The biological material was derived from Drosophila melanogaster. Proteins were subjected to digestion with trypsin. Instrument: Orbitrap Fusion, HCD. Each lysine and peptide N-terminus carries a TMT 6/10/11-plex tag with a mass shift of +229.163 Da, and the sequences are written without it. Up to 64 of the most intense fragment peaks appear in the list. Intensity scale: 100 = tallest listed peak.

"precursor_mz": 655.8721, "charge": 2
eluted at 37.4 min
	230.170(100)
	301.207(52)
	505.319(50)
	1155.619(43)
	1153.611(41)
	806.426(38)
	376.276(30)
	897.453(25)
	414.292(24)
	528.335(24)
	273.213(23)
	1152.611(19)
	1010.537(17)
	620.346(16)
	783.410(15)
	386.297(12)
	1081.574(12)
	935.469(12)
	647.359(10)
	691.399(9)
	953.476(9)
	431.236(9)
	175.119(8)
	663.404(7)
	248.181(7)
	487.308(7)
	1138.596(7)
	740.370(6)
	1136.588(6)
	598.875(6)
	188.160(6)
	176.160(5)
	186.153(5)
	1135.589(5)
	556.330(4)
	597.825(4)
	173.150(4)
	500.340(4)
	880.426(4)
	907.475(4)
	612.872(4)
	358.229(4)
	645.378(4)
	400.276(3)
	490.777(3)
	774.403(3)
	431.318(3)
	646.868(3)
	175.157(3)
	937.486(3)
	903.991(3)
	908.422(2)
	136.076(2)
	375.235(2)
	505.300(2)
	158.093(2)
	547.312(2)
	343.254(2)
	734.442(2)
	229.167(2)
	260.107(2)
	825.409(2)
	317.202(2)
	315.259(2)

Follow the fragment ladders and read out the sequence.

The 2+ precursor ion, m/z 655.8721, has neutral mass 1309.730 Da.

y ions, from the C-terminus, starting at water plus a proton (19.018):
y1 376.276: +357.258 = K(+229.16)
y2 505.319: +129.043 = E
y3 620.346: +115.027 = D
y4 783.410: +163.064 = Y
y5 897.453: +114.043 = N
y6 1010.537: +113.084 = L/I
Step from the last y ion to MH+: 300.20 = A with the terminal +229.16

We read the b series from the N-terminus, starting from a proton (1.007):
b1 301.207: +300.200 = A with the terminal +229.16
b2 414.292: +113.085 = L/I
b3 528.335: +114.043 = N
b4 691.399: +163.064 = Y
b5 806.426: +115.027 = D
b6 935.469: +129.043 = E
Subtracting water and the last b ion from MH+: 357.26 = K(+229.16)

Result: AINYDEK, 1309.728 Da (calculated). The mass differences alone cannot distinguish L from I.

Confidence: 99%
Identified fragments: 230.170 tag ion, 301.207 b1, 505.319 y2, 806.426 b5, 376.276 y1, 897.453 y5, 414.292 b2, 528.335 b3, 273.213 a1, 1010.537 y6, 620.346 y3, 783.410 y4, 386.297 a2, 935.469 b6, 647.359 parent-NH3(2+), 691.399 b4, 663.404 a4, 487.308 y2-H2O, 500.340 a3, 880.426 y5-NH3, 907.475 a6, 646.868 parent-H2O(2+), 136.076 immonium Y